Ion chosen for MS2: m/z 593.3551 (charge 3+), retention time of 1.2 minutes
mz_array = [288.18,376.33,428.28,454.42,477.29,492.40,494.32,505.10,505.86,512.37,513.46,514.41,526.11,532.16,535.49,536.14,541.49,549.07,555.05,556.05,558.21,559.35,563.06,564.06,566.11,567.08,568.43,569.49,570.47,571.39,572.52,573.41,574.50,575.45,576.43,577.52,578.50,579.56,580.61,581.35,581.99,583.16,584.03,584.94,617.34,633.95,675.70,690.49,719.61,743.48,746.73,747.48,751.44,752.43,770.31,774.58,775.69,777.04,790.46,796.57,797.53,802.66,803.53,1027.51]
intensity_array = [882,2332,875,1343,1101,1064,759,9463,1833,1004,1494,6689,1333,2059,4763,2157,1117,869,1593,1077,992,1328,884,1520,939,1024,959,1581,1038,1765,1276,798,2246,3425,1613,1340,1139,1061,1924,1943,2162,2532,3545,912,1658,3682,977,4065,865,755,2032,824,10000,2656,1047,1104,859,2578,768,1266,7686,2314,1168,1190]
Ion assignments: 428.28 (y4) | 541.49 (y5) | 751.44 (y7) | 454.42 (y8++) | 505.10 (y9++) | 569.49 (y10++) | 633.95 (y11++) | 690.49 (y12++) | 797.53 (y14++) | 512.37 (b5) | 770.31 (b7) | 1027.51 (b9) | 514.41 (b9++) | 563.06 (b10++) | 802.66 (b15++) | 494.32 (b5-H2O)
Rank 1: AITLIEETRPLLPGVR
Probability correct: 99%
Other possibilities: none close
Theoretical neutral mass: 1777.0462 Da; Share of listed intensity explained: 42%; Bond coverage: 11 of 15

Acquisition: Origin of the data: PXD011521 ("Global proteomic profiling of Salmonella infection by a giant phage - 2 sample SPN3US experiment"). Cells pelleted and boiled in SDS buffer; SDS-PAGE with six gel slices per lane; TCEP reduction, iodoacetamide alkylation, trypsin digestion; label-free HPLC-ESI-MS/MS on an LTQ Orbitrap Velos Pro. Proteolysis was carried out with trypsin. Mass spectrometer: LTQ Orbitrap Velos. Expect fragment mass errors of up to 0.5 m/z.